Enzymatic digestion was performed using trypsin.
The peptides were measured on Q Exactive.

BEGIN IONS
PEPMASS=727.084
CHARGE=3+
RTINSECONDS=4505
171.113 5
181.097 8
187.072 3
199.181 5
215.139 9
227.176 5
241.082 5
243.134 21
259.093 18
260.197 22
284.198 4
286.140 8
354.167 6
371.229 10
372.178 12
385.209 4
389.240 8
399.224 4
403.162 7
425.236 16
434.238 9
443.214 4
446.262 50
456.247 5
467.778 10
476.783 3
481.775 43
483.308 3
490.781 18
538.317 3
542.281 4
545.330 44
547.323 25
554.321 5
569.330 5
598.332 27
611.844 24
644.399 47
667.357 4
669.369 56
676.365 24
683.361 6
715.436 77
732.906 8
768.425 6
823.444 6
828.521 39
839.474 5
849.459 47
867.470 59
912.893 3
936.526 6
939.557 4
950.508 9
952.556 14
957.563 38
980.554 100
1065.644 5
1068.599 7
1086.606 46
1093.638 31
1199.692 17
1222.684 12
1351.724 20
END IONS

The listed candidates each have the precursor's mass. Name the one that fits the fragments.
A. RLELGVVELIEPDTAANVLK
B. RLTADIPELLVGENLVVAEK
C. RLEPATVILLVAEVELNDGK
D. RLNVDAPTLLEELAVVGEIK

Option D.

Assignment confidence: near certain
Identified fragments:
  171.113 int AV
  187.072 int DA
  199.181 int LL-CO
  215.139 int TL
  227.176 int LL
  241.082 int EE-H2O
  243.134 int LE
  259.093 int EE
  260.197 y2
  284.198 int LAV
  286.140 int VDA
  354.167 int LEE-H2O
  371.229 y3-H2O
  372.178 int LEE
  385.209 int VVGE
  389.240 y3
  399.224 int VGEI
  425.236 b8-H2O²⁺
  434.238 b8²⁺
  443.214 int EELA
  446.262 y4
  481.775 b9-H2O²⁺
  483.308 b4
  490.781 b9²⁺
  538.317 b10-H2O²⁺
  545.330 y5
  547.323 b10²⁺
  554.321 int PTLLE
  598.332 b5
  611.844 b11²⁺
  644.399 y6
  667.357 b12-H2O²⁺
  669.369 b6
  676.365 b12²⁺
  683.361 int PTLLEE
  715.436 y7
  732.906 b13²⁺
  768.425 b14²⁺
  828.521 y8
  839.474 a8
  849.459 b8-H2O
  867.470 b8
  939.557 y9-H2O
  952.556 a9
  957.563 y9
  980.554 b9
  1065.644 a10
  1068.599 y10-H2O
  1086.606 y10
  1093.638 b10
  1199.692 y11
  1222.684 b11
  1351.724 b12